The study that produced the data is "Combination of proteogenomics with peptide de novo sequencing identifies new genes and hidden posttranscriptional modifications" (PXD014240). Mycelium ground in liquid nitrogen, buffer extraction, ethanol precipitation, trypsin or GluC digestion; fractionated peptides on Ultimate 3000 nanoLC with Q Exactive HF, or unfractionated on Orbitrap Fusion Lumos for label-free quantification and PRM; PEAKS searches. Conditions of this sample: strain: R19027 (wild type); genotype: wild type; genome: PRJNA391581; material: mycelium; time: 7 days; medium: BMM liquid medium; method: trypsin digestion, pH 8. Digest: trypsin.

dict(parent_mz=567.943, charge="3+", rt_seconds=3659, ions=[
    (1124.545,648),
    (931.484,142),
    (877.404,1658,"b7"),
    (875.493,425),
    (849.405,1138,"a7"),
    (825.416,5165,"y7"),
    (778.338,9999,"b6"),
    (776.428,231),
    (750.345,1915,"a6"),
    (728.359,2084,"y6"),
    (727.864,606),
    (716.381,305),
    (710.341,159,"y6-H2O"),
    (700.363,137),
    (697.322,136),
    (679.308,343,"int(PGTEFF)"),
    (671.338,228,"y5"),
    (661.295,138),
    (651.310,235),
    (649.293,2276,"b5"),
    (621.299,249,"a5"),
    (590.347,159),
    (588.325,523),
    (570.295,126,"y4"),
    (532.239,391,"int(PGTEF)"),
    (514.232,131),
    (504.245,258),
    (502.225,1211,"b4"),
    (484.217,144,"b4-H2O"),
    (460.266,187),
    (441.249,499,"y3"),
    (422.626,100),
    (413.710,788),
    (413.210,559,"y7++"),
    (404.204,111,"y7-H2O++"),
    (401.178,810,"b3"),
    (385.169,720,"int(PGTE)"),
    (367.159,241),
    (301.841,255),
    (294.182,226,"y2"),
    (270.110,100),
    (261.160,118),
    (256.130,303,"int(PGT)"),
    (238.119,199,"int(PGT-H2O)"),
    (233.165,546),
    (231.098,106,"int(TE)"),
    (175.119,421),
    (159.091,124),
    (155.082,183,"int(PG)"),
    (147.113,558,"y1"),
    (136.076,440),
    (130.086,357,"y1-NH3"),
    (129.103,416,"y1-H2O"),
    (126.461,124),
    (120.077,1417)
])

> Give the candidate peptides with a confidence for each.
REDTFEVPGTEFFK, high, 99%
Likely co-fragmented peptide: RPPRDEFPEITDVQQWVR/4 at m/z 567.79, with y1 at 175.12, y3 at 460.27, y4 at 588.33, y5 at 716.38, b9 at 1124.55